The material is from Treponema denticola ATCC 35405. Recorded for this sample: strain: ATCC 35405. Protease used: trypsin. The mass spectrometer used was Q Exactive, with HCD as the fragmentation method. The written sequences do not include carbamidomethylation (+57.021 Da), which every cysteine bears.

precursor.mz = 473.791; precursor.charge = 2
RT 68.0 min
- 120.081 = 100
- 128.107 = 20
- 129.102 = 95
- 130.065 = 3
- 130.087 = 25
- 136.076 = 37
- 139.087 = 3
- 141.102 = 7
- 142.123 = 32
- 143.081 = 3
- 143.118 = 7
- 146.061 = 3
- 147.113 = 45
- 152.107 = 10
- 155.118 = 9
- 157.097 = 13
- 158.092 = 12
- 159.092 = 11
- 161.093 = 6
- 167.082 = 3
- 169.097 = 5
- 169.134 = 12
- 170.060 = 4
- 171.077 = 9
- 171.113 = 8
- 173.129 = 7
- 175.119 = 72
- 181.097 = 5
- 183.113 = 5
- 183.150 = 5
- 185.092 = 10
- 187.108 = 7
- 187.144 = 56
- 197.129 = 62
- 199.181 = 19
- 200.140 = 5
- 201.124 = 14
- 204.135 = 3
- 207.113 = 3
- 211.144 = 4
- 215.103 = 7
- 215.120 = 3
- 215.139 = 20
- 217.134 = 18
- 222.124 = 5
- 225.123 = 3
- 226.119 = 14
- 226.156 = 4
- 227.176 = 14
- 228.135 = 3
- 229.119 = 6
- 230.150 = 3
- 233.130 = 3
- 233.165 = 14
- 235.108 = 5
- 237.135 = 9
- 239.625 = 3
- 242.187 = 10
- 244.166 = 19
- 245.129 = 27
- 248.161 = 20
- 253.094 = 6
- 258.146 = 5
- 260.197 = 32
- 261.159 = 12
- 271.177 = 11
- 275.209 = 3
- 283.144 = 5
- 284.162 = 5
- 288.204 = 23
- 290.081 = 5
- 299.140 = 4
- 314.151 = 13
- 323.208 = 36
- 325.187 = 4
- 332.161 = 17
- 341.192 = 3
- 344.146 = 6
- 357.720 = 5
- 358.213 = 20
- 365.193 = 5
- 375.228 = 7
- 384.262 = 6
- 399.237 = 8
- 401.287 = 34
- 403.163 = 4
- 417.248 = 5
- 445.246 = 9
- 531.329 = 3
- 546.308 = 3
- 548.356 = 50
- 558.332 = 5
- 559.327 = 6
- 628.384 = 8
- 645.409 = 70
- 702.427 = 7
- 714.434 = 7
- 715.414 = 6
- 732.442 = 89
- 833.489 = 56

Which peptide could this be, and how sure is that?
{"ITSPFLLR": 0.99}

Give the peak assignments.
175.119	y1
288.204	y2
401.287	y3
548.356	y4
645.409	y5
323.208	y5²⁺
732.442	y6
833.489	y7
417.248	y7²⁺
215.139	b2
158.092	y1-NH3
271.177	y2-NH3
384.262	y3-NH3
531.329	y4-NH3
628.384	y5-NH3
714.434	y6-H2O
715.414	y6-NH3
357.720	y6-H2O²⁺
358.213	y6-NH3²⁺
197.129	b2-H2O
284.162	b3-H2O
187.144	a2
157.097	internal SP-CO
167.082	internal SP-H2O
185.092	internal SP
199.181	internal LL-CO
217.134	internal PF-CO
227.176	internal LL
233.165	internal FL-CO
245.129	internal PF
261.159	internal FL
314.151	internal SPF-H2O
332.161	internal SPF
445.246	internal SPFL
120.081	immonium F